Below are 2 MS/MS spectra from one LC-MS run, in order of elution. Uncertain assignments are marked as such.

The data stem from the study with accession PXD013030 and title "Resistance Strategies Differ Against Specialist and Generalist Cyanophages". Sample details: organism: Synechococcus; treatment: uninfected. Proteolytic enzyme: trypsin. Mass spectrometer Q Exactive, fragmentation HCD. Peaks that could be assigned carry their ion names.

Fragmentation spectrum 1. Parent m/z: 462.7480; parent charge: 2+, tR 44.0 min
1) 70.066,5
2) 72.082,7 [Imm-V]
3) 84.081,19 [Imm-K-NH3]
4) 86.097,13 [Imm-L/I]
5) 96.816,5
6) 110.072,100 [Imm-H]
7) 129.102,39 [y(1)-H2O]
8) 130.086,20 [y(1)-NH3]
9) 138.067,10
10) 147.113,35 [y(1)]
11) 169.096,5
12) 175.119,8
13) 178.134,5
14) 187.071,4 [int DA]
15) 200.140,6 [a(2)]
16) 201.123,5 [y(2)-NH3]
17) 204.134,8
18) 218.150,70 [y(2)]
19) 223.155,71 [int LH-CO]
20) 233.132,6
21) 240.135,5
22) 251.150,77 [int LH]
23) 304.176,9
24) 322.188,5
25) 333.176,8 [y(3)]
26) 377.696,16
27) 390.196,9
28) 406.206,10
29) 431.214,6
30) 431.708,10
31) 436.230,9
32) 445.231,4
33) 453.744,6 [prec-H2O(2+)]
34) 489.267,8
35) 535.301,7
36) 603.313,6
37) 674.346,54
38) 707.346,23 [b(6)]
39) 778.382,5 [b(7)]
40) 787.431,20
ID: QVNLHDAK
Estimated confidence: 50%
Next best: anything else (confidence 50%)

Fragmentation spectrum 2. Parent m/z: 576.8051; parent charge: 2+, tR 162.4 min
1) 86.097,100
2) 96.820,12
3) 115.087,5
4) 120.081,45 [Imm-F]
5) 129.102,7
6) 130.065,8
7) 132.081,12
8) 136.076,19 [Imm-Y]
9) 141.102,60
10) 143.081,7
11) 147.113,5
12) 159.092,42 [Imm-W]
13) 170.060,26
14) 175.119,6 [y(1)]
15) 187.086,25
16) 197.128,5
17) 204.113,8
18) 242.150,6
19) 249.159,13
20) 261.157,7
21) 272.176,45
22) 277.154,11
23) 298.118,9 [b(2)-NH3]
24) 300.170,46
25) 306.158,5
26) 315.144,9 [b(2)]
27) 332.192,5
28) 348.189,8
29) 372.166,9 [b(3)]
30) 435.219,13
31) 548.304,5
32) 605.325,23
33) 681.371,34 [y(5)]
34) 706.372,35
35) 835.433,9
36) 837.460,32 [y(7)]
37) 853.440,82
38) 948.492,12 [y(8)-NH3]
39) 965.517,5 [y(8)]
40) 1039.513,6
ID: WQGVPFYVR selected as M+1
Estimated confidence: 90%
Monoisotopic mass: 1150.5924 Da
Bonds covered: 5 of 8
Order taken from the database: P5-V8